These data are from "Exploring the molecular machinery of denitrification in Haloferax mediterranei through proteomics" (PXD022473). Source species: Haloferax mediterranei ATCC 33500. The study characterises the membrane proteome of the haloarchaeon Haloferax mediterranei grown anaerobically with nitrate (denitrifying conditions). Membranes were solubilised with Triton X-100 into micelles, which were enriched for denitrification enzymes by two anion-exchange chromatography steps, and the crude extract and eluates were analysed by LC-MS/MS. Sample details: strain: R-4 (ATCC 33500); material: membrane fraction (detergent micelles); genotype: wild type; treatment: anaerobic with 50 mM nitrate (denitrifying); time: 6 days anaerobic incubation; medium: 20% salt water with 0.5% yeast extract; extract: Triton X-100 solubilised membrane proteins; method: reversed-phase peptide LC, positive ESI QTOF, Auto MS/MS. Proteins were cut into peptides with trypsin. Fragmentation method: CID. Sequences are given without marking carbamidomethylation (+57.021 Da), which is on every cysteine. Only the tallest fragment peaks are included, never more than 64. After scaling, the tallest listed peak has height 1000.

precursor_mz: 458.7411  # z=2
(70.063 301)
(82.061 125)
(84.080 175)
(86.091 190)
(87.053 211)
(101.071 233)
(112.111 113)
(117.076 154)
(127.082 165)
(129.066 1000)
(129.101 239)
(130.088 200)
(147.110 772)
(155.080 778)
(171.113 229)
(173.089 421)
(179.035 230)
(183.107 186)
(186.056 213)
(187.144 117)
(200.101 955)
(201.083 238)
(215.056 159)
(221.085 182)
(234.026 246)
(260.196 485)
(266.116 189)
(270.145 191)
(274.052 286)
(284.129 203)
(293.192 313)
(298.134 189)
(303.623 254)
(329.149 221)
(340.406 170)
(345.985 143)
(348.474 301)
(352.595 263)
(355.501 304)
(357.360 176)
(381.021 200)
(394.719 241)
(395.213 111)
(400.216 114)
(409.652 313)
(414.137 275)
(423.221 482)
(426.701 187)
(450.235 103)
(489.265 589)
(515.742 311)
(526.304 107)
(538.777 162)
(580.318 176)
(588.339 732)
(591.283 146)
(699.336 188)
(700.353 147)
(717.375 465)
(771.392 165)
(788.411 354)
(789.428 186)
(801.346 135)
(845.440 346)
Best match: AGAEVNDIK (firm, 99%)
Molecular formula: C38H65N11O15; Calculated monoisotopic mass: 915.4662 Da; Precursor error: +1.6 ppm; Explained intensity: 44%; Bonds covered: 7 of 8; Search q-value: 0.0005; Source protein: Phosphoesterase (hflC, I3R2N0); Position in protein: 348-356; Residues whose order the peaks leave open: N6-D7
Annotated peaks:
* 84.08 = Imm-K-17
* 87.05 = Imm-N
* 101.07 = a2
* 129.07 = b2
* 129.10 = y1-18
* 130.09 = y1-17
* 147.11 = y1
* 200.10 = b3
* 260.20 = y2
* 329.15 = b4
* 423.22 = y8^2
* 450.24 = precursor-17^2
* 489.27 = y4
* 588.34 = y5
* 700.35 = y6-17
* 717.38 = y6
* 771.39 = y7-17
* 788.41 = y7
* 845.44 = y8